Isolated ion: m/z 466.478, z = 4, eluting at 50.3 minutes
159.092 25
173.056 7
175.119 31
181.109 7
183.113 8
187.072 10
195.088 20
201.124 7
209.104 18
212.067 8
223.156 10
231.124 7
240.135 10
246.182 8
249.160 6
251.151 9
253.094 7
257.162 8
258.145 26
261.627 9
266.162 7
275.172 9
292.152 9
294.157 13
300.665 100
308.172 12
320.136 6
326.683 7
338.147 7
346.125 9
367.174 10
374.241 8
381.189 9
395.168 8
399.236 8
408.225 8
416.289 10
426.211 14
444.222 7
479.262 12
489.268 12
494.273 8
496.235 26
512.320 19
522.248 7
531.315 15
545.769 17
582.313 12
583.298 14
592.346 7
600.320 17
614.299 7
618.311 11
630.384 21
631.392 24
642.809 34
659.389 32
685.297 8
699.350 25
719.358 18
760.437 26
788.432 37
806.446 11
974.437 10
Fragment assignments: y1 = 175.119 | y5 = 600.320 | y5++ = 300.665 | y8++ = 496.235 | y9++ = 545.769 | y10++ = 614.299 | y11++ = 642.809 | y12++ = 699.350 | y5-H2O = 582.313 | y5-NH3 = 583.298 | y5-NH3++ = 292.152 | y8-NH3 = 974.437 | internal GHV = 294.157 | internal HLG = 308.172 | internal EAH-H2O = 320.136 | internal EAH = 338.147 | internal GEAH = 395.168 | internal DGPR = 426.211
Match: AGEAHLGHVFEDGPRDR
Conf.: 90%
Elemental formula: C79H119N27O26
Matched intensity: 39%
Taxon: Fusobacterium nucleatum
Measured neutral mass: 1861.883 Da
Further peaks fit a co-eluting peptide: KHDIWTEDVQK (3+, m/z 466.91): b2 = 266.162 | y2 = 275.172 | y3 = 374.241 | b3 = 381.189 | y4 = 489.268 | b4 = 494.273 | y5 = 618.311 | y6 = 719.358

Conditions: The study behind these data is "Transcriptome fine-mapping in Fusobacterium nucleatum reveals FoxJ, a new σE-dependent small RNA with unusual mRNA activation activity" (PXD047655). Sample from Fusobacterium nucleatum subsp. nucleatum ATCC 23726. Sample conditions: strain: ATCC 23726; material: cells; genome: NZ_CP028109.1. Cleaved with trypsin. Fragmentation by HCD; spectra measured on Orbitrap Fusion.